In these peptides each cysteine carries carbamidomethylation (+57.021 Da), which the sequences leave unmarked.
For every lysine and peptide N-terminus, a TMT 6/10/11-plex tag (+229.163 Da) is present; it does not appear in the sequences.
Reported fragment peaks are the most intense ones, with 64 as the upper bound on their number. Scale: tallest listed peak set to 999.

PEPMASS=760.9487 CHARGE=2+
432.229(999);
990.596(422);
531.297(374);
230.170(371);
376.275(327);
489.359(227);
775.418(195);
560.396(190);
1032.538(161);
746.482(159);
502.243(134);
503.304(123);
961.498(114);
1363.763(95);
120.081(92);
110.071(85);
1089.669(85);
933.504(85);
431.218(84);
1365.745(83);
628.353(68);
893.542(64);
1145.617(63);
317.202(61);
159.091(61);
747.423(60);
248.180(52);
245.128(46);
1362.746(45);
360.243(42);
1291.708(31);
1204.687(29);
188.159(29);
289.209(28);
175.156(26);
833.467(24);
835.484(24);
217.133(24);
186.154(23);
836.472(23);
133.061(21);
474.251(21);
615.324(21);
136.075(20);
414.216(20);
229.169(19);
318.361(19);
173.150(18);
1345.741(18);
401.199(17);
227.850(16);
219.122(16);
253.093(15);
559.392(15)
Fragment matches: 376.275 = y1 +K, 489.359 = y2 +I, 560.396 = y3 +A, 746.482 = y4 +W, 893.542 = y5 +F, 990.596 = y6 +P, 1089.669 = y7 +V, 1204.687 = y8 +D, 317.202 = b1 +S, 432.229 = b2 +D, 531.297 = b3 +V, 628.353 = b4 +P, 775.418 = b5 +F, 961.498 = b6 +W, 1032.538 = b7 +A, 1145.617 = b8 +I, 414.216 = b2-H2O, 289.209 = a1, 503.304 = a3, 747.423 = a5, 933.504 = a6, 217.133 = internal PF-CO, 245.128 = internal PF, 502.243 = internal PFWA, 615.324 = internal PFWAI, 120.081 = immonium F, 159.091 = immonium W, 230.170 = cleaved tag
Plausible peptides:
1. SDVPFWAIK	0.99
Mods: only the fixed ones
Mass error: +1.6 ppm
Explained intensity: 84%
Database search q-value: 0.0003
Organism: Homo sapiens

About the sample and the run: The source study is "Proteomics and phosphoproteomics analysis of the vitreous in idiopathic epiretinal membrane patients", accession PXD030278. This sample is of Homo sapiens origin. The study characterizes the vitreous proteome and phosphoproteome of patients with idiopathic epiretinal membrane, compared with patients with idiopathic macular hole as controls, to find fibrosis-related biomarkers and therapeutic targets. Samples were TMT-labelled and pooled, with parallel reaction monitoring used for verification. Sample details: material: vitreous humor. Digest: trypsin. Mass spectrometer: Orbitrap Exploris 480. Fragmentation method: HCD.